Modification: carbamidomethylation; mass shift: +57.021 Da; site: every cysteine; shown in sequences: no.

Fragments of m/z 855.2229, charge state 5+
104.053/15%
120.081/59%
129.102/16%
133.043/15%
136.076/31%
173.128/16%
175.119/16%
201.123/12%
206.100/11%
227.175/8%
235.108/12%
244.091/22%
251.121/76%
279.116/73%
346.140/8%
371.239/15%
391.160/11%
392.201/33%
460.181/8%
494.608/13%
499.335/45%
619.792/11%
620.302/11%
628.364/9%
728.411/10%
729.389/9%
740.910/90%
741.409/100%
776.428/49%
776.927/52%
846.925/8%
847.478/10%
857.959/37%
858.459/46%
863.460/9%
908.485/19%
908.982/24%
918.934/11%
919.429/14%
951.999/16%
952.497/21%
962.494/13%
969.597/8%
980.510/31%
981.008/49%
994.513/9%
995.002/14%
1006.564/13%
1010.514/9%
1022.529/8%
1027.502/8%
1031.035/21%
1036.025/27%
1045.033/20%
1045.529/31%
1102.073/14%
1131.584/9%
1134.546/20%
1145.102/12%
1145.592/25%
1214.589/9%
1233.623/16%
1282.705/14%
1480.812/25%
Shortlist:
1. MFIIDKVDGDVCSLNEFS(+27.99)ITGSTYAPEGEVLKNDKPVR, probability 0.50
2. MFIIDKVDGDVCSLNEFSIT(+27.99)GSTYAPEGEVLKNDKPVR, probability 0.30
3. MFIIDKVDGDVCS(+27.99)LNEFSITGSTYAPEGEVLKNDKPVR, probability 0.05
From protein: Sarcoplasmic/endoplasmic reticulum calcium ATPase 1 (Atp2a1, Q8R429)
Position in protein: 366-403
Interpreted peaks, assuming the first:
  104.053 immonium M
  120.081 immonium F
  133.043 immonium C(cam)
  136.076 immonium Y
  173.128 internal-SL-CO
  175.119 y1
  201.123 internal-SL
  227.175 internal-II
  235.108 internal-YA
  244.091 internal-NE
  251.121 a2
  279.116 b2
  371.239 y3
  391.160 internal-NEF
  392.201 b3
  499.335 y4
  728.411 y6
  740.910 y13^2
  741.409 y13^2+i
  776.428 y14^2
  776.927 y14^2+i
  847.478 b7
  857.959 y15^2
  858.459 y15^2+i
  908.485 y16^2
  908.982 y16^2+i
  918.934 b16^2
  919.429 b16^2+i
  951.999 y17^2
  952.497 y17^2+i
  962.494 b8
  969.597 y8
  980.510 y18^2
  981.008 y18^2+i
  1022.529 y19-NH3^2
  1031.035 y19^2
  1134.546 b10
  1145.102 y21^2
  1233.623 b11
  1480.812 y13

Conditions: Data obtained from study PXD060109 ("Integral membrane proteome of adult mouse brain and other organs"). Material from Mus musculus was analysed. Conditions of this sample: genotype: wild type; material: skeletal muscle; extract: integral membrane fraction (carbonate-extracted); time: adult. The protein sample was treated with trypsin for digestion.